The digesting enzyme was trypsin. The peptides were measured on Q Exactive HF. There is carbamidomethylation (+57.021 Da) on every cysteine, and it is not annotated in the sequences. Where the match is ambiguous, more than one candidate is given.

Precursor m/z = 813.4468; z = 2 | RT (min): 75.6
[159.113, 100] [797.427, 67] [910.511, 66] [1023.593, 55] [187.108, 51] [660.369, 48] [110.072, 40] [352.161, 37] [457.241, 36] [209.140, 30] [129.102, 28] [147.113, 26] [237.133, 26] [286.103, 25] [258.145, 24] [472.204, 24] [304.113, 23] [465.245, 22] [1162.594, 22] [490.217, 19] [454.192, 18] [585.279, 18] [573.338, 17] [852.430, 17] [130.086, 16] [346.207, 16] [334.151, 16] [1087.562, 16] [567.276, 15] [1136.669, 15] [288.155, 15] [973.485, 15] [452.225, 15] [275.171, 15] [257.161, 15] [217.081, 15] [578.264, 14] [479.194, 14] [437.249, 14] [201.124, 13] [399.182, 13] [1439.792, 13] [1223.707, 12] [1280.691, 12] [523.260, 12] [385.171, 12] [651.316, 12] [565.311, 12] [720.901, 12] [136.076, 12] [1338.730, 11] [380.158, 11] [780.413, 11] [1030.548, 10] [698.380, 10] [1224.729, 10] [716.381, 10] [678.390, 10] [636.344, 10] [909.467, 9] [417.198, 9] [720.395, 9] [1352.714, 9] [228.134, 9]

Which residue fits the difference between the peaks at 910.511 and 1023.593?
Peak-to-peak difference 113.082; matches leucine or isoleucine (L/I), residue mass 113.084.

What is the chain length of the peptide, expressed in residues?
Number of residues: 15.

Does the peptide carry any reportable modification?
No, none to report.

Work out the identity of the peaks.
147.11 [y1 +K]; 275.17 [y2 +Q]; 346.21 [y3 +A]; 573.34 [y5 +NL]; 660.37 [y6 +S]; 797.43 [y7 +H]; 910.51 [y8 +L]; 1023.59 [y9 +I]; 1136.67 [y10 +I]; 1223.71 [y11 +S]; 1338.73 [y12 +D]; 1439.79 [y13 +T]; 720.40 [y13^2]; 187.11 [b2 +SV]; 288.16 [b3 +T]; 490.22 [b5 +DS]; 716.38 [b7 +II]; 1280.69 [b12]; 129.10 [y1-H2O]; 130.09 [y1-NH3]; 257.16 [y2-H2O]; 258.15 [y2-NH3]; 385.17 [b4-H2O]; 472.20 [b5-H2O]; 585.28 [b6-H2O]; 698.38 [b7-H2O]; 159.11 [a2]; 201.12 [int VT]; 217.08 [int TD]; 228.13 [int NL]; 286.10 [int TDS-H2O]; 304.11 [int TDS]; 417.20 [int TDSI]; 452.23 [int LHSN]; 110.07 [immonium H]; 720.90 [y13^2 M+1]

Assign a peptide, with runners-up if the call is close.
SVTDSIILHSNLAQK
How sure: confident